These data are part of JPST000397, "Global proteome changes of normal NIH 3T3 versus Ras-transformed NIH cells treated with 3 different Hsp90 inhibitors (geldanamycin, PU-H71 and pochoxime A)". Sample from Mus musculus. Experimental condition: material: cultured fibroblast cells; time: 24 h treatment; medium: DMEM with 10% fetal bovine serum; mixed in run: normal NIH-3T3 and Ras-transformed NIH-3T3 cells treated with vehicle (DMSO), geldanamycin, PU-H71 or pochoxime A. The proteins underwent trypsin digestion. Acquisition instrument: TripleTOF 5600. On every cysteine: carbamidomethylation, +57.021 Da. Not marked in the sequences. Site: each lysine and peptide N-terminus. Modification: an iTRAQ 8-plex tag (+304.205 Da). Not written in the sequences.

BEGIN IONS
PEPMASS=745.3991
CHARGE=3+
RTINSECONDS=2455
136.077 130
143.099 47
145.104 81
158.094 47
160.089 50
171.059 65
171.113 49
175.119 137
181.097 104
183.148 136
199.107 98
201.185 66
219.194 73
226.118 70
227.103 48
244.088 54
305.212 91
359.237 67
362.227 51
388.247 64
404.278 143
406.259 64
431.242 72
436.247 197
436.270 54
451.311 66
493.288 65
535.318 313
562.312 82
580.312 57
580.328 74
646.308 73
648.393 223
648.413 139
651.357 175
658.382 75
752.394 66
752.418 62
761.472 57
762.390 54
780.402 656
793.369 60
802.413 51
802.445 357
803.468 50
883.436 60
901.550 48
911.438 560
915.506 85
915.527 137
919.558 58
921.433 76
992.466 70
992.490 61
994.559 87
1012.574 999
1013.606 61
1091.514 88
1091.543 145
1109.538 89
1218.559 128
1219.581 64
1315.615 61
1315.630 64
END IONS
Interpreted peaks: {"y1-17": 158.094, "internal LG": 171.113, "y1": 175.119, "internal PT-18": 181.097, "internal PT": 199.107, "tag ion": 305.212, "y3": 359.237, "b1": 406.259, "b2": 493.288, "b3-18": 562.312, "b3": 580.328, "b4": 651.357, "y6": 658.382, "b5-18": 762.390, "b5": 780.402, "y8": 802.445, "b6": 911.438, "y9": 915.527, "y10-18": 994.559, "y10": 1012.574, "b8-18": 1091.543, "b8": 1109.538}
Interpretation: TSSAEMPTIPLGSAVEAIR
Est. probability: 0.99
Chemical formula: C89[13C]7H164N25[15N]O32S | Precursor error: -7.9 ppm | Backbone bonds with an ion: 13 of 18 | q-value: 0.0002 | Protein match: MICOS complex subunit Mic60 (Immt, Q8CAQ8) | Organism: Mus musculus | Order not shown by the fragments: P7-T8, G12-S13, A14-E16, A17-I18